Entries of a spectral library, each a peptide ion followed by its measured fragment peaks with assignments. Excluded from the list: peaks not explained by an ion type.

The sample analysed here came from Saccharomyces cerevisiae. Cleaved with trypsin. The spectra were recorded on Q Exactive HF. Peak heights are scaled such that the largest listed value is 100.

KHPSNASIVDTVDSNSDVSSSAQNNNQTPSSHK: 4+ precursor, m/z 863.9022
266.16	38	b2
268.13	22	int TPS-H2O
284.17	41	y2
286.14	15	int TPS
418.22	14	b8++
525.27	14	b10++
555.29	100	y5
566.79	21	b11-H2O++
575.80	15	b11++
656.33	33	y6
722.36	35	b7
784.39	19	y7
793.86	14	y15++
835.44	46	b8
898.43	14	y8
934.50	17	b9
1012.47	21	y9
1044.96	17	y20++
1049.54	14	b10
1093.97	19	y21-NH3++
1102.48	23	y21++
1126.51	28	y10
1132.57	16	b11-H2O
1254.57	16	y11
1325.60	17	y12
1326.61	35	b26-NH3++
1412.64	21	y13
1499.67	17	y14
1586.71	30	y15
How sure: almost certain

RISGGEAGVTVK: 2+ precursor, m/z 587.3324
84.04	9	imm(E-H2O)
84.08	57	imm(K-NH3)
86.10	45	imm(L/I)
101.11	5	imm(K)
102.06	8	imm(E)
112.09	5	imm(R-NH3)
129.10	83	y1-H2O
130.09	55	y1-NH3
147.11	100	y1
173.13	18	int IS-CO
183.11	7	int IS-H2O
201.12	9	int IS
228.17	6	y2-H2O
246.18	35	y2
336.18	10	b7++
347.23	21	y3
364.69	12	b8++
455.74	10	b10-H2O++
464.75	16	b10++
578.33	9	precursor-H2O++
578.82	11	precursor-NH3++
600.31	20	b6
671.35	14	b7
711.35	6	b8-NH3
728.37	63	b8
799.44	34	a9
827.44	33	b9
900.49	18	a10
910.47	26	b10-H2O
928.48	37	b10
999.56	25	a11
1027.55	10	b11
How sure: almost certain

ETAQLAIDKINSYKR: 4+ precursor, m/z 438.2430
136.08	54	imm(Y)
175.12	49	y1
200.10	59	int AQ
213.09	11	b2-H2O
244.13	46	int DK
301.15	20	int TAQ
357.21	8	int IDK
390.72	9	y6++
412.18	8	b4-H2O
454.77	65	y7++
466.28	17	y3
503.77	8	y8-NH3++
512.28	88	y8++
553.31	34	y4
568.82	66	y9++
604.34	58	y10++
650.32	10	y5-NH3
660.88	20	y11++
667.35	100	y5
716.40	21	y12-NH3++
716.90	24	y12-NH3++ isotope
780.44	85	y6
908.53	27	y7
1023.55	38	y8
How sure: almost certain

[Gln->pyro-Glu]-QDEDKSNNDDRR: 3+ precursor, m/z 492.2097
102.06	65	imm(E)
112.09	18	imm(R-NH3)
129.11	7	imm(R)
166.11	53	y2++
175.12	69	y1
199.07	19	a2
223.63	100	y3++
227.07	19	b2
331.22	6	y2
395.19	7	y6++
428.24	18	y3-H2O
438.70	97	y7++
486.20	7	precursor-H2O+++
494.24	8	y8-NH3++
502.75	35	y8++
560.26	19	y9++
615.77	9	y10-H2O++
859.37	6	y7-NH3
How sure: almost certain

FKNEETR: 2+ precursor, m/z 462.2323
74.06	3	imm(T)
84.04	5	imm(E-H2O)
84.08	68	imm(K-NH3)
87.06	3	imm(N)
101.11	3	imm(K)
102.06	5	imm(E)
112.09	4	imm(R-NH3)
120.08	74	imm(F)
158.09	6	y1-NH3
175.12	21	y1
259.14	10	b2-NH3
276.17	47	b2
366.18	3	b6-H2O++
373.14	4	int NEE
380.19	14	y6-NH3++
388.70	26	y6++
390.22	3	b3
405.21	11	y3
516.24	3	y4-H2O
534.25	17	y4
630.29	3	b5-H2O
631.27	15	b5-NH3
648.30	100	b5
776.39	6	y6
How sure: almost certain